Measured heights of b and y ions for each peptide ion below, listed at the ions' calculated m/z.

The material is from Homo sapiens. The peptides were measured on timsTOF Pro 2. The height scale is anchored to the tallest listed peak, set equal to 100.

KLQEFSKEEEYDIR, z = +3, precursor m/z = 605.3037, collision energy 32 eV
403.230 (100)[y3] 843.404 (87)[y13^2+] 722.833 (72)[y11^2+] 646.356 (65)[b5] 566.293 (63)[y4] 288.203 (62)[y2] 824.378 (56)[y6] 763.854 (50)[b12^2+] 695.336 (38)[y5] 1315.616 (8)[y10]

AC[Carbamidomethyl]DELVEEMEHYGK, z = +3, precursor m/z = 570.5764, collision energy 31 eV
1022.425 (100)[y8] 764.340 (69)[y6] 561.250 (44)[y9^2+] 347.102 (39)[b3] 688.297 (35)[b6] 1121.493 (34)[y9] 511.716 (30)[y8^2+] 739.827 (29)[y12^2+] 682.314 (26)[y11^2+] 819.842 (25)[y13^2+]
589.229 (25)[b5] 504.257 (24)[y4] 946.382 (24)[b8] 633.299 (20)[y5] 617.792 (20)[y10^2+] 367.198 (18)[y3] 893.382 (16)[y7] 1234.577 (15)[y10] 817.340 (13)[b7] 476.145 (6)[b4]

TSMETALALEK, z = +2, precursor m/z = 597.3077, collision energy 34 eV
573.361 (100)[y5] 745.445 (100)[y7] 276.155 (85)[y2] 460.277 (73)[y4] 621.255 (73)[b6] 644.398 (68)[y6] 1005.529 (61)[y9] 874.488 (60)[y8] 918.460 (12)[b9]

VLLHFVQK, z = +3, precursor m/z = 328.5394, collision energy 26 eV
329.687 (100)[y5^2+] 521.308 (80)[y4] 386.229 (70)[y6^2+] 771.451 (70)[y6] 658.367 (64)[y5] 213.160 (61)[b2] 610.371 (54)[b5] 374.240 (46)[y3] 275.171 (39)[y2]

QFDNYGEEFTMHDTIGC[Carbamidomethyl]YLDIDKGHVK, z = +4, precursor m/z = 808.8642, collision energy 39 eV
935.959 (100)[y16^2+] 1001.480 (100)[y17^2+] 512.793 (94)[y9^2+] 750.298 (77)[b12^2+] 568.357 (75)[y5] 983.374 (65)[b8] 383.240 (64)[y3] 1187.642 (63)[y10] 796.468 (59)[y7] 911.495 (54)[y8]
683.383 (49)[y6]

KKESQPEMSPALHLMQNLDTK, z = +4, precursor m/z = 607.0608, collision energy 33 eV
248.160 (100)[y2] 663.840 (88)[b12^2+] 734.385 (81)[y13^2+] 642.342 (76)[y11^2+] 601.330 (71)[b5] 386.240 (70)[b3] 718.373 (69)[y6] 414.217 (66)[b7^2+] 590.314 (60)[y5] 690.869 (51)[y12^2+]
849.413 (47)[y7] 799.905 (43)[y14^2+] 1099.556 (42)[y9] 962.498 (26)[y8] 425.210 (7)[y7^2+]

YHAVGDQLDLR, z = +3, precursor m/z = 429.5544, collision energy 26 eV
643.283 (100)[b6] 403.230 (70)[y3] 301.130 (66)[b2] 528.257 (65)[b5] 288.203 (59)[y2] 471.235 (50)[b4] 771.342 (41)[b7] 372.167 (39)[b3] 644.373 (37)[y5] 516.314 (35)[y4]
816.421 (34)[y7]

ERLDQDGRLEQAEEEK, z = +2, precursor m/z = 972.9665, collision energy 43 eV
975.463 (100)[y8] 286.151 (76)[b2] 514.262 (73)[b4] 814.369 (63)[b7] 862.379 (51)[y7] 1431.671 (41)[y12] 1659.782 (37)[y14]

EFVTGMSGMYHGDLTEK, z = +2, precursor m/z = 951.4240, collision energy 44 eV
277.118 (100)[b2] 376.187 (91)[b3] 490.287 (72)[y4] 1093.498 (72)[y9] 534.256 (65)[b5] 1240.513 (63)[b11] 799.394 (60)[y7] 752.328 (57)[b7] 809.350 (57)[b8] 477.234 (50)[b4]
1626.693 (45)[b15] 1425.614 (43)[y13] 1237.552 (42)[y11] 665.296 (37)[b6] 1412.561 (36)[b13] 662.336 (35)[y6] 1525.645 (19)[b14] 1368.592 (18)[y12] 962.458 (16)[y8] 1150.520 (8)[y10]
1526.661 (7)[y14]

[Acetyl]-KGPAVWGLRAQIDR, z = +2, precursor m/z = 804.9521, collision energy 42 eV
325.187 (100)[b3] 871.511 (94)[y7] 396.224 (86)[b4] 1381.770 (86)[y12] 738.393 (59)[b7] 758.427 (45)[y6] 1284.717 (22)[y11]

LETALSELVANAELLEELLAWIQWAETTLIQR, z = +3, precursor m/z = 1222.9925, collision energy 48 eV
1454.774 (100)[b14] 1245.659 (73)[y10] 956.530 (69)[b9] 1212.647 (66)[b12] 931.521 (52)[y8]

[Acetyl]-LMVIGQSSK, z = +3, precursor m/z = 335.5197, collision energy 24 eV
386.211 (100)[b3] 499.295 (75)[b4] 506.257 (72)[y5] 619.341 (72)[y6] 117.576 (8)[y2^2+]

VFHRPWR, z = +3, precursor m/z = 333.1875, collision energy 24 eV
458.251 (100)[y3] 449.743 (98)[y6^2+] 376.209 (64)[y5^2+] 361.198 (51)[y2] 384.203 (44)[b3] 614.352 (40)[y4]